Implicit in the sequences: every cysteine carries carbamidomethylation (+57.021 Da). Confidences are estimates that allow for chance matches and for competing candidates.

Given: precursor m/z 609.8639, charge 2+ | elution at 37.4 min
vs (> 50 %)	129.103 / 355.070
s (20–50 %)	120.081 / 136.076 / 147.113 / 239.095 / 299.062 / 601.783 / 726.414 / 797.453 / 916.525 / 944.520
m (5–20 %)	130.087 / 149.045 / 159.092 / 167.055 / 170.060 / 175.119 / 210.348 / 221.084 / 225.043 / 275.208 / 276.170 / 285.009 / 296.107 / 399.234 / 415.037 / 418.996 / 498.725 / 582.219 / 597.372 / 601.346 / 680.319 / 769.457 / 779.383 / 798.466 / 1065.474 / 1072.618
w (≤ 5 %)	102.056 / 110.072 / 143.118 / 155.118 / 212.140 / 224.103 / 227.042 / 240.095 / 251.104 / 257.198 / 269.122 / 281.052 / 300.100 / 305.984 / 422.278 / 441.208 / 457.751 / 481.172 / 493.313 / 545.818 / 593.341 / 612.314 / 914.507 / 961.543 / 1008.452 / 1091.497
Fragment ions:
147.113: y1 +K
275.208: y2 +K
422.278: y3 +F
493.313: y4 +A
399.234: b3 +RLE
597.372: b5 +VV
726.414: b6 +E
797.453: b7 +A
944.520: b8 +F
1072.618: b9 +K
129.103: y1-H2O
130.087: y1-NH3
257.198: y2-H2O
769.457: a7
916.525: a8
601.346: precursor-NH3(2+)
102.056: immonium E
120.081: immonium F
Ranked matches:
  RLEVVEAFKK (0.99)
Elemental formula: C56H95N15O15
Calculated monoisotopic mass: 1217.7132 Da
Intensity explained: 47%
Cleavages seen: 6 of 9
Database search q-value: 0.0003
Protein match: DNA-directed RNA polymerase subunit beta' (rpoC, Q18CF3)
Residues: 209-218
Protein's organism: Clostridioides difficile
Measured neutral mass: 1217.713 Da

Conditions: Material from Clostridioides difficile 630 was analysed. The digest was prepared with trypsin. Acquisition: HCD on Q Exactive HF.